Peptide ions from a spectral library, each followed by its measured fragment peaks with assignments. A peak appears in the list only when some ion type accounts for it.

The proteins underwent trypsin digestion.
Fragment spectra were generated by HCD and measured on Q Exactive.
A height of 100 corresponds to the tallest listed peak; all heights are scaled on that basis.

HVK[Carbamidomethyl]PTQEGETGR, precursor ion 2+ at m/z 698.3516
110.071 21 imm H
175.118 5 y1
209.139 61 a2
237.134 91 b2
285.190 3 internal-VK[Carbamidomethyl]
333.187 8 y3
404.239 8 b3-18
422.249 19 b3
487.730 4 y9^2
519.251 8 y5
580.286 41 y10^2
629.819 11 y11^2
648.292 3 y6
689.347 8 precursor-18^2
689.834 10 precursor-17^2
974.449 100 y9
1063.509 3 b9
1159.564 62 y10
1258.638 6 y11
Chance of being right: 90%